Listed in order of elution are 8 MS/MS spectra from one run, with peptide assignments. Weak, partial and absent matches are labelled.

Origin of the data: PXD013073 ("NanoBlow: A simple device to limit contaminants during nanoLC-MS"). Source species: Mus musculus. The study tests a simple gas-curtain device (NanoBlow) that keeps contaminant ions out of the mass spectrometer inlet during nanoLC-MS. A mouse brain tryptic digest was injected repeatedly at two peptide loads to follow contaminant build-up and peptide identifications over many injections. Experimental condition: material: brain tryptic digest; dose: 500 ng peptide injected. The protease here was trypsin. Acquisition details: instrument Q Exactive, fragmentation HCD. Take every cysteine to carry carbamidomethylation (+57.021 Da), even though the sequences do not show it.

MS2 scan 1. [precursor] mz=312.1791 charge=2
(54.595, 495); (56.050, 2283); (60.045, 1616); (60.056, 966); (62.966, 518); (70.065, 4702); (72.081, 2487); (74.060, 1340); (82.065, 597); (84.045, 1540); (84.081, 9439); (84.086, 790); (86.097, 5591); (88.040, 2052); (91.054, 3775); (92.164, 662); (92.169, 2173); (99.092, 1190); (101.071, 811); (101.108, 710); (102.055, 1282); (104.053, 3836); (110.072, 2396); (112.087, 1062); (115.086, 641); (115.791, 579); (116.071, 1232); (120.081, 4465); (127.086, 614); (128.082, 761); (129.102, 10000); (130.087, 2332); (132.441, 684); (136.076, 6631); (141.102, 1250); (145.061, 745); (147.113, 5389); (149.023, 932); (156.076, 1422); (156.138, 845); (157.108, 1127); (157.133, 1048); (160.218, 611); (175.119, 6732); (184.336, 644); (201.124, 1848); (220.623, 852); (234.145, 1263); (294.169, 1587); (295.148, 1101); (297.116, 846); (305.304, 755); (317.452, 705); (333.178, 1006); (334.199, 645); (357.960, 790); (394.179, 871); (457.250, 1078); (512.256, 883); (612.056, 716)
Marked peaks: nothing assigned
Assignment: no reliable match

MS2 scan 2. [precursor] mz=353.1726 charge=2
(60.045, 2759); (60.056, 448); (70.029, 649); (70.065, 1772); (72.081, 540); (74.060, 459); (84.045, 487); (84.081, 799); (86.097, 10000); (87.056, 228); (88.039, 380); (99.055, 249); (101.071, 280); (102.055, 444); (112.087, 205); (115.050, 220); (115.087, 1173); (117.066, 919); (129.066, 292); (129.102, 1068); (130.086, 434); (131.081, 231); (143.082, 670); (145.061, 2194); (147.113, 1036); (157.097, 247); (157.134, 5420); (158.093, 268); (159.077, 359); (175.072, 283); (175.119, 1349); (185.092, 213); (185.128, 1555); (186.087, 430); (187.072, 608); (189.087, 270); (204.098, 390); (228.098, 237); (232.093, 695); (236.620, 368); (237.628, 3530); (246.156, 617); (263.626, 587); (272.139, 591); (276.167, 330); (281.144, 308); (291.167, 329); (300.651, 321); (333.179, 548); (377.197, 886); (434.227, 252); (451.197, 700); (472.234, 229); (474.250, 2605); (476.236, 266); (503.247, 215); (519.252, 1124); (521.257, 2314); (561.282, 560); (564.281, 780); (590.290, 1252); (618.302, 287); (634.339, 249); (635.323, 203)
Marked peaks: 175.12 = y1+ +R, 246.16 = y2+ +A, 377.20 = y3+ +M, 474.25 = y4+ +P, 237.63 = y4++, 561.28 = y5+ +S, 281.14 = y5++, 618.30 = y6+ +G, 145.06 = b2+ +SG, 232.09 = b3+ +S, 158.09 = y1-NH3+, 272.14 = y5-H2O++, 300.65 = y6-H2O++, 60.05 = a1+, 117.07 = a2+, 204.10 = a3+, 70.07 = Imm-P, 112.09 = Imm-R-NH3
Assignment: SGSPMAR (99%)
Calculated mass: 704.3276 Da
Protein's organism: Mus musculus
Order not shown by the fragments: none

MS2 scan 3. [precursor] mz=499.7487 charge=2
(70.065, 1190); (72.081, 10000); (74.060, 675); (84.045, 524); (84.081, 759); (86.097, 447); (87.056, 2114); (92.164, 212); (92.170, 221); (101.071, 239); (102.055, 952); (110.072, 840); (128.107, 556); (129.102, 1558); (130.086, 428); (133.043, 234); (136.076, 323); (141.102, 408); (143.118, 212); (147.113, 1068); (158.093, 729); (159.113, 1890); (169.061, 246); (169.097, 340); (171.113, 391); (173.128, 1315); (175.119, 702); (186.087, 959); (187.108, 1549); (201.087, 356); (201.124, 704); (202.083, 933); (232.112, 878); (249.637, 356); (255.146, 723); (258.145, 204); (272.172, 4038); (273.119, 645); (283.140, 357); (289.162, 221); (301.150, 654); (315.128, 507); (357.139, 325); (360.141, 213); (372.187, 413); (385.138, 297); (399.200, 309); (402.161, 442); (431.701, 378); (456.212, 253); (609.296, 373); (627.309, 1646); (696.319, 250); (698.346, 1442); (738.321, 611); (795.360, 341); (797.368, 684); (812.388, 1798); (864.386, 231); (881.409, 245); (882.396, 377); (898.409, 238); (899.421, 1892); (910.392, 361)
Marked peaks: 175.12 = y1+ +R, 272.17 = y2+ +P, 249.64 = y4++ +PE, 627.31 = y5+ +E, 698.35 = y6+ +A, 812.39 = y7+ +N, 899.42 = y8+ +S, 187.11 = b2+ +VS, 301.15 = b3+ +N, 372.19 = b4+ +A, 158.09 = y1-NH3+, 255.15 = y2-NH3+, 609.30 = y5-H2O+, 795.36 = y7-NH3+, 881.41 = y8-H2O+, 882.40 = y8-NH3+, 169.10 = b2-H2O+, 283.14 = b3-H2O+, 159.11 = a2+, 186.09 = int. NA, 201.09 = int. AE, 202.08 = int. SN, 273.12 = int. SNA, 315.13 = int. NAE, 402.16 = int. SNAE, 70.07 = Imm-P, 72.08 = Imm-V, 84.05 = Imm-E-H2O, 87.06 = Imm-N, 102.06 = Imm-E
Assignment: VSNAEPEPR (99%)
Calculated mass: 997.4829 Da
Protein's organism: Mus musculus
Order not shown by the fragments: P6-E7

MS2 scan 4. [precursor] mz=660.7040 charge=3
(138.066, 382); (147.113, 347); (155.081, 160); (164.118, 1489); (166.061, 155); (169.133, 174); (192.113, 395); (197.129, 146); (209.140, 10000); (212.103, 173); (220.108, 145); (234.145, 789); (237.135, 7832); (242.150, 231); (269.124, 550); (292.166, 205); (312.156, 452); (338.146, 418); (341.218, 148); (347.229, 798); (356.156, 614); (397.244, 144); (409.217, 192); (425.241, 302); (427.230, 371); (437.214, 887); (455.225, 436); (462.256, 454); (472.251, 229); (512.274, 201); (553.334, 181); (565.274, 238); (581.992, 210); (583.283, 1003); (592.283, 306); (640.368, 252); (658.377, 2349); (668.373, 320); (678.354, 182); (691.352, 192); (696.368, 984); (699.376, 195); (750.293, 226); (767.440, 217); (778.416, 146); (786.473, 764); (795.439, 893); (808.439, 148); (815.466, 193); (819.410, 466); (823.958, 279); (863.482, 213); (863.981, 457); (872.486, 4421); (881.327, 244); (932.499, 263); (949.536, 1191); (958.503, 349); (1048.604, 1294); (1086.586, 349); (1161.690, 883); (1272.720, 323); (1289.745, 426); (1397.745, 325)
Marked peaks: 147.11 = y1+ +K, 234.15 = y2+ +S, 347.23 = y3+ +L, 462.26 = y4+ +D, 658.38 = y6+ +PV, 786.47 = y7+ +K, 949.54 = y8+ +Y, 1048.60 = y9+ +V, 1161.69 = y10+ +I, 1289.75 = y11+ +Q, 823.96 = y16++, 872.49 = y17++ +P, 581.99 = y17+++, 237.14 = b2+ +HV, 592.28 = b7+, 691.35 = b8+ +V, 819.41 = b9+ +Q, 932.50 = b10+ +I, 640.37 = y6-H2O+, 1272.72 = y11-NH3+, 863.48 = y17-H2O++, 808.44 = b16-H2O++, 209.14 = a2+, 155.08 = int. PG, 169.13 = int. VP-CO, 197.13 = int. VP, 212.10 = int. PGG, 242.15 = int. QI, 269.12 = int. PGGG, 292.17 = int. YK, 312.16 = int. PVD, 341.22 = int. VQI, 356.16 = int. PGGGS, 425.24 = int. PVDL, 455.23 = int. PGGGSV, 512.27 = int. PVDLS
Assignment: HVPGGGSVQIVYKPVDLSK (99%)
Calculated mass: 1979.0840 Da
Protein's organism: Mus musculus
Order not shown by the fragments: H1-V2, G4-S7, P14-V15

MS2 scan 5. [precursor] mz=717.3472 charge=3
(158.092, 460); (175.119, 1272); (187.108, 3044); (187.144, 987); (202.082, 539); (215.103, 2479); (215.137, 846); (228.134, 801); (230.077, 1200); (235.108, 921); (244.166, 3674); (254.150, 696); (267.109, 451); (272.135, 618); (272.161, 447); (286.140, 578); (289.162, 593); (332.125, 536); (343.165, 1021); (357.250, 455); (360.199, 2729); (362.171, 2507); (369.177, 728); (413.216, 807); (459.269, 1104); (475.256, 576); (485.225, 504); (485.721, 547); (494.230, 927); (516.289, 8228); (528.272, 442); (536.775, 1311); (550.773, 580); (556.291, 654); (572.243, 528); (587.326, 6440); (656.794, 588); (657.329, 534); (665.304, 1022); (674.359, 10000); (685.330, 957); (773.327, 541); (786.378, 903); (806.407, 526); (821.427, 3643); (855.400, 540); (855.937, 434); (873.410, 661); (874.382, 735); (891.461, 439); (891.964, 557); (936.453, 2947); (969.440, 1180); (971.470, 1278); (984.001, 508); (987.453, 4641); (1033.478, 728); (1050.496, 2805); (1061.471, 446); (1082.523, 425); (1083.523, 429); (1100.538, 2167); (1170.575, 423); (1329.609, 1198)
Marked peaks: 175.12 = y1+ +R, 289.16 = y2+ +N, 360.20 = y3+ +A, 459.27 = y4+ +V, 516.29 = y5+ +G, 587.33 = y6+ +A, 674.36 = y7+ +S, 821.43 = y8+ +F, 936.45 = y9+ +D, 1050.50 = y10+ +N, 215.14 = b2+ +LT, 272.16 = b3+ +G, 556.29 = b5+ +FH, 685.33 = b6+ +E, 786.38 = b7+ +T, 873.41 = b8+ +S, 987.45 = b9+ +N, 494.23 = b9++, 1100.54 = b10+ +I, 550.77 = b10++, 1329.61 = b12+ +ND, 665.30 = b12++, 158.09 = y1-NH3+, 272.14 = y2-NH3+, 657.33 = y7-NH3+, 1033.48 = y10-NH3+, 254.15 = b3-H2O+, 855.40 = b8-H2O+, 969.44 = b9-H2O+, 485.23 = b9-H2O++, 485.72 = b9-NH3++, 1082.52 = b10-H2O+, 656.79 = b12-NH3++, 187.14 = a2+, 244.17 = a3+, 202.08 = int. SN, 228.13 = int. NI, 230.08 = int. ND, 235.11 = int. FS, 267.11 = int. HE, 1083.52 = b10-H2O+ 13C
Assignment: LTGFHETSNINDFSAGVANR (99%)
Calculated mass: 2149.0188 Da
Protein's organism: Mus musculus
Order not shown by the fragments: L1-T2, F4-H5

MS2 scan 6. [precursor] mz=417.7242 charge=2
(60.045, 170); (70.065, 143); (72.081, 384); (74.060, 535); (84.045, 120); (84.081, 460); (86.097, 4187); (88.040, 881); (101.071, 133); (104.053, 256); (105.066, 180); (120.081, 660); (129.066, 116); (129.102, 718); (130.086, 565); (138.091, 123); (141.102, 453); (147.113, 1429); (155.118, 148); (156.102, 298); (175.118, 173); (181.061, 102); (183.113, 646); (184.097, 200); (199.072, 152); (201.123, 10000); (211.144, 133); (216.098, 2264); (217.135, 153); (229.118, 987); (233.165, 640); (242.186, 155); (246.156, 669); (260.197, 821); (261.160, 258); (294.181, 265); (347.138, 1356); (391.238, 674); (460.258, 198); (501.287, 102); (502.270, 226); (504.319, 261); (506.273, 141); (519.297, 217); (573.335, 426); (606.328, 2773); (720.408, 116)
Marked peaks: 147.11 = y1+ +K, 260.20 = y2+ +L, 391.24 = y3+ +M, 519.30 = y4+ +Q, 606.33 = y5+ +S, 229.12 = b2+ +DL, 129.10 = y1-H2O+, 130.09 = y1-NH3+, 242.19 = y2-H2O+, 501.29 = y4-H2O+, 502.27 = y4-NH3+, 88.04 = a1+, 201.12 = a2+, 216.10 = int. SQ, 347.14 = int. SQM, 60.05 = Imm-S, 84.05 = Imm-Q-NH3, 84.08 = Imm-K-NH3, 86.10 = Imm-L/I, 101.07 = Imm-Q, 104.05 = Imm-M
Assignment: DLSQMLK (99%)
Calculated mass: 833.4317 Da
Order not shown by the fragments: D1-L2

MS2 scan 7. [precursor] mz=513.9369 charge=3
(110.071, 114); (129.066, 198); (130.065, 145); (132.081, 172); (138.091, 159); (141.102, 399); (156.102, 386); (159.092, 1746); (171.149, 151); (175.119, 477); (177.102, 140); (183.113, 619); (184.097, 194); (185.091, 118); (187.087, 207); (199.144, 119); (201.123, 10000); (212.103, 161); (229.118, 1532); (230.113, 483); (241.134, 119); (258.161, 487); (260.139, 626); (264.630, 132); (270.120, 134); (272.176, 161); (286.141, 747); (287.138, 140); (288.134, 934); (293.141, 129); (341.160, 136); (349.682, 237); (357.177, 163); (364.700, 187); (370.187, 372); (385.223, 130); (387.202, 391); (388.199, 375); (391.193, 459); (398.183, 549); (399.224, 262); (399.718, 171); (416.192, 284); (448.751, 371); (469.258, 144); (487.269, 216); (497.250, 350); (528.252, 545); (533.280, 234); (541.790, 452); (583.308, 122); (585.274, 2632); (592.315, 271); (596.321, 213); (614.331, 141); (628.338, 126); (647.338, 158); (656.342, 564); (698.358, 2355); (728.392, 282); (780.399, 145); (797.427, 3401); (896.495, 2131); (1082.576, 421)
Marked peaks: 175.12 = y1+ +R, 391.19 = y3+ +SE, 528.25 = y4+ +H, 264.63 = y4++, 585.27 = y5+ +G, 293.14 = y5++, 698.36 = y6+ +L, 349.68 = y6++, 797.43 = y7+ +V, 896.50 = y8+ +V, 448.75 = y8++, 1082.58 = y9+ +W, 541.79 = y9++, 592.32 = y10++ +T, 656.34 = y12++ +GA, 229.12 = b2+ +DL, 286.14 = b3+ +G, 357.18 = b4+ +A, 287.14 = y2-NH3+, 780.40 = y7-NH3+, 533.28 = y9-NH3++, 583.31 = y10-H2O++, 647.34 = y12-H2O++, 201.12 = a2+, 129.07 = int. GA, 171.15 = int. VV-CO, 199.14 = int. VV, 212.10 = int. GAT-H2O, 230.11 = int. GAT, 260.14 = int. TW-CO, 288.13 = int. TW, 385.22 = int. WVV, 387.20 = int. TWV, 416.19 = int. GATW, 110.07 = Imm-H, 159.09 = Imm-W
Assignment: DLGATWVVLGHSER (99%)
Calculated mass: 1538.7841 Da
Protein's organism: Mus musculus
Order not shown by the fragments: D1-L2, S12-E13

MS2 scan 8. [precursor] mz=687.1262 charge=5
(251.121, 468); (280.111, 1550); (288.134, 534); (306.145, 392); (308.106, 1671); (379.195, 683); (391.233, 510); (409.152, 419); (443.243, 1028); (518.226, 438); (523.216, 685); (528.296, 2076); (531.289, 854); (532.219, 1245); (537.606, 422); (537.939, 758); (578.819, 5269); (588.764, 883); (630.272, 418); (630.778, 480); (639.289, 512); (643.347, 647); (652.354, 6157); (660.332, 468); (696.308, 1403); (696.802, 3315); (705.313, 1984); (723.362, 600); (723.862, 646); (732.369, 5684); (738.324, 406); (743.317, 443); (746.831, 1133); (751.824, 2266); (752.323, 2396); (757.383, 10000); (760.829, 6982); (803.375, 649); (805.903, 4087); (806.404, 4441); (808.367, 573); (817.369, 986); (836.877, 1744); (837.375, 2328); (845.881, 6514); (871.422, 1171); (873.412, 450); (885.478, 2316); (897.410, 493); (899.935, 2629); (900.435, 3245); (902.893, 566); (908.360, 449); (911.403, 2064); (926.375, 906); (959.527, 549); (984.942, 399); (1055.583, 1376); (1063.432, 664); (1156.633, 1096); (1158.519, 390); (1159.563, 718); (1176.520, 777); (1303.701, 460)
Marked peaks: 531.29 = y4+, 660.33 = y5+ +E, 757.38 = y6+ +P, 379.20 = y6++, 885.48 = y7+ +K, 443.24 = y7++, 1055.58 = y9+ +GL, 528.30 = y9++, 1156.63 = y10+ +T, 578.82 = y10++, 1303.70 = y11+ +F, 652.35 = y11++, 732.37 = y12++ +C, 805.90 = y13++ +F, 537.61 = y13+++, 871.42 = y14++ +M, 899.94 = y15++ +G, 926.38 = b8+, 1063.43 = b9+ +H, 532.22 = b9++, 1176.52 = b10+ +I, 588.76 = b10++, 639.29 = b11++ +T, 696.80 = b12++ +D, 760.83 = b13++ +Q, 817.37 = b14++ +I, 845.88 = b15++ +G, 911.40 = b16++ +M, 984.94 = b17++ +F, 643.35 = y11-H2O++, 723.36 = y12-H2O++, 723.86 = y12-NH3++, 908.36 = b8-H2O+, 523.22 = b9-H2O++, 630.78 = b11-NH3++, 751.82 = b13-H2O++, 752.32 = b13-NH3++, 808.37 = b14-H2O++, 836.88 = b15-H2O++, 837.38 = b15-NH3++, 902.89 = b16-NH3++, 280.11 = int. FC-CO, 288.13 = int. FTG-H2O, 306.15 = int. FTG, 308.11 = int. FC, 409.15 = int. CFT, 537.94 = y13+++ 13C, 806.40 = y13++ 13C, 900.44 = y15++ 13C
Assignment: EGSSHNWQHITDQIGMFCFTGLKPEQVER (99%)
Calculated mass: 3430.5823 Da
Protein's organism: Mus musculus
Order not shown by the fragments: E1-Q8, G21-L22, Q26-R29